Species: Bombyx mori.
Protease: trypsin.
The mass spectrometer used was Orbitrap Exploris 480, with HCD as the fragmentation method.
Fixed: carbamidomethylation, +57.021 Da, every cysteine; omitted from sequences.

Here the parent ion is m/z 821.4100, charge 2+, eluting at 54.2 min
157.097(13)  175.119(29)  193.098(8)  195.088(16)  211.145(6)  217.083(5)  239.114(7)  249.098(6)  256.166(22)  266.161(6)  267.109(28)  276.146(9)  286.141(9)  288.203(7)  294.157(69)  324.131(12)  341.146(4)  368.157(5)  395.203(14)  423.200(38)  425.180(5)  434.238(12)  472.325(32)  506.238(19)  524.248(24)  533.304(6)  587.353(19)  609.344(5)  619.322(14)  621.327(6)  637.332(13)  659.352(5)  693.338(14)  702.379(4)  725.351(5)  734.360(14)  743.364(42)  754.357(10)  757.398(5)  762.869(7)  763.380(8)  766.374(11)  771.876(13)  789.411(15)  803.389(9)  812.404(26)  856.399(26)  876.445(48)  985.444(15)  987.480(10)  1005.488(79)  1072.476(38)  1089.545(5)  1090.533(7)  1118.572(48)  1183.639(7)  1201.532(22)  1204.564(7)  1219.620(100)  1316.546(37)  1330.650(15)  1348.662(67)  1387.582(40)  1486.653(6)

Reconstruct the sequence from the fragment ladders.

The precursor is at m/z 821.4100, its charge is 2+, and its neutral mass is 1640.805 Da.

The y series is read from the C-terminus and starts from water plus a proton (19.018):
y1 175.119: +156.101 = R
y2 288.203: +113.084 = L/I
y4 472.325: +184.122 = perhaps A + L/I (order unknown)
y5 587.353: +115.028 = D
y6 702.379: +115.026 = D
y7 789.411: +87.032 = S
y8 876.445: +87.034 = S
y9 1005.488: +129.043 = E
y10 1118.572: +113.084 = L/I
y11 1219.620: +101.048 = T
y12 1348.662: +129.042 = E
Intact peptide (MH+) less the final y ion: 293.15 = perhaps H + R (order unknown)

Stepping through the b ions from the N-terminus, beginning from a proton (1.007):
b ion 157.097: +156.090 = perhaps R, or G + V (order unknown)
b ion 294.157: +137.060 = H
b ion 423.200: +129.043 = E
b ion 524.248: +101.048 = T
b ion 637.332: +113.084 = L/I
b ion 766.374: +129.042 = E

These singly charged ions give only part of the sequence: <gap 156.090>HETLESSDD<gap 184.122>LR. Any L could be I.

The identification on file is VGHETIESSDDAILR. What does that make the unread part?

156.090 = VG (calculated 156.090)
184.122 = AI (calculated 184.121)
Calculated mass 1640.801 Da; observed 1640.805 Da.

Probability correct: 99%
Fragment ions: y11 (1219.62) | y9 (1005.49) | b3 (294.16) | y12 (1348.66) | y10 (1118.57) | y8 (876.45) | y13++ (743.36) | b4 (423.20) | y4 (472.33) | y1 (175.12) | internal-HE (267.11) | precursor-H2O++ (812.40) | b5 (524.25) | b5-H2O (506.24) | y5 (587.35) | internal-GH (195.09) | y12-H2O (1330.65) | y7 (789.41) | b6-H2O (619.32) | b14++ (734.36) | a4 (395.20) | b2 (157.10) | y14++ (771.88) | b6 (637.33) | internal-GHE (324.13) | b7 (766.37) | y9-H2O (987.48) | b3-H2O (276.15) | internal-HE-CO (239.11) | y14-H2O++ (762.87) | y2 (288.20) | internal-HE-H2O (249.10) | a3 (266.16) | internal-HET (368.16) | internal-GHET (425.18) | internal-ES (217.08) | b14-H2O++ (725.35) | y6 (702.38)
Apparently also in the isolation window: GVVADESEYCVSTAR/2 at m/z 821.87, with b3 (256.17) | y4 (434.24) | y5 (533.30) | y6 (693.34) | y7 (856.40) | y8 (985.44) | y9 (1072.48) | y11 (1316.55) | y12 (1387.58) | y13 (1486.65)